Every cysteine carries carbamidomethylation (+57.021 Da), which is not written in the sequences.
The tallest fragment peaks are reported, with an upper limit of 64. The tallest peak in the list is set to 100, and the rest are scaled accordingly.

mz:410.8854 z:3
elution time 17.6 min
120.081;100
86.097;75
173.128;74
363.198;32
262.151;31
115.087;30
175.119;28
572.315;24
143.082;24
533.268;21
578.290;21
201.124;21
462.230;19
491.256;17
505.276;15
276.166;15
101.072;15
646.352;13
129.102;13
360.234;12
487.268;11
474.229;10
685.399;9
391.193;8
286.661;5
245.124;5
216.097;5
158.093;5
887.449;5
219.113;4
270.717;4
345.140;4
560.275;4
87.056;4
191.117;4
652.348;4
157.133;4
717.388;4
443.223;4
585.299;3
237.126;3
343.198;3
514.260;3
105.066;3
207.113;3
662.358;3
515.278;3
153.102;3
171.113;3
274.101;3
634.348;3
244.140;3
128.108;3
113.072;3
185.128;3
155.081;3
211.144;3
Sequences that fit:
#1 AAATQAALAAESR (confidence 0.99)
Modifications: none; Chemical formula: C50H87N17O19; Cleavages seen: 9 of 12; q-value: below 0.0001; Protein match: Type I secretion protein CdzB, adaptor (cdzB, A0A0H3C5E3); Precursor neutral mass: 1229.634 Da
Labelled peaks: {"imm. L/I": 86.097, "imm. Q": 101.072, "a2": 115.087, "b2": 143.082, "y1-NH3": 158.093, "y1": 175.119, "y2-H2O": 244.140, "y2-NH3": 245.124, "y2": 262.151, "y3": 391.193, "b5": 443.223, "y4": 462.230, "b6": 514.260, "y5": 533.268, "b7": 585.299, "y6": 646.352, "y7": 717.388}

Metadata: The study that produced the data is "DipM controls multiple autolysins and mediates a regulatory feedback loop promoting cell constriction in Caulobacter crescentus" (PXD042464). Source organism: Caulobacter vibrioides. The sample: strain: NA1000 derivative; material: cells; extract: anti-FLAG co-immunoprecipitation after formaldehyde crosslinking. Protein digestion was performed with trypsin. Instrument: Q Exactive Plus (fragmentation by HCD).